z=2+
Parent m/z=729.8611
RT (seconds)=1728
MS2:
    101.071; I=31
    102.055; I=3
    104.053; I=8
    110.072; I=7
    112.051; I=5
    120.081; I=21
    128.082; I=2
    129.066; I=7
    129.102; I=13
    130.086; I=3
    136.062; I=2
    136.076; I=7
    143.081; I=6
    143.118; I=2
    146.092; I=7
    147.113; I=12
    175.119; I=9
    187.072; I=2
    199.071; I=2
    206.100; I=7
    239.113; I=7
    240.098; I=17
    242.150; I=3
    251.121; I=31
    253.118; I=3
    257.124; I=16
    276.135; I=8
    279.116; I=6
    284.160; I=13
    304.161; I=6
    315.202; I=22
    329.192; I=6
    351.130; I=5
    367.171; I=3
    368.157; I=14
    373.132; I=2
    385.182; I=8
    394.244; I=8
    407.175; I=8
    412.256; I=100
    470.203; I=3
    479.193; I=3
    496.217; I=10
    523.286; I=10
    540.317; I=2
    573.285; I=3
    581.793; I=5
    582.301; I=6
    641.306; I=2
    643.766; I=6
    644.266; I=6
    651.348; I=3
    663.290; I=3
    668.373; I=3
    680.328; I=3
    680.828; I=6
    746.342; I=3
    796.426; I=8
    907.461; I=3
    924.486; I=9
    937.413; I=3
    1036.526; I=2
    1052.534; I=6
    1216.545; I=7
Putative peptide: MFQQQQQQPPAK
Probability: 0.99
Close rivals: -
Modifications: none
Mass error: -0.6 ppm
Explained intensity: 63%
Backbone bonds with an ion: 9 of 11
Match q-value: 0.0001
Protein's organism: Drosophila melanogaster
Measured neutral mass: 1457.708 Da
Peak assignments: {"immonium Q": 101.071, "immonium M": 104.053, "immonium F": 120.081, "y1-H2O": 129.102, "y1-NH3": 130.086, "y1": 147.113, "a2": 251.121, "internal-QQ": 257.124, "internal-FQ": 276.135, "b2": 279.116, "y3": 315.202, "internal-QQQ": 385.182, "y4-H2O": 394.244, "b3": 407.175, "y4": 412.256, "y5-NH3": 523.286, "y5": 540.317, "y10-NH3++": 582.301, "y6-NH3": 651.348, "b5": 663.290, "y6": 668.373, "y7": 796.426, "y8-NH3": 907.461, "y8": 924.486, "y9": 1052.534}

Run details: Material from Drosophila melanogaster was analysed. Enzyme: trypsin. Instrument: Q Exactive, HCD.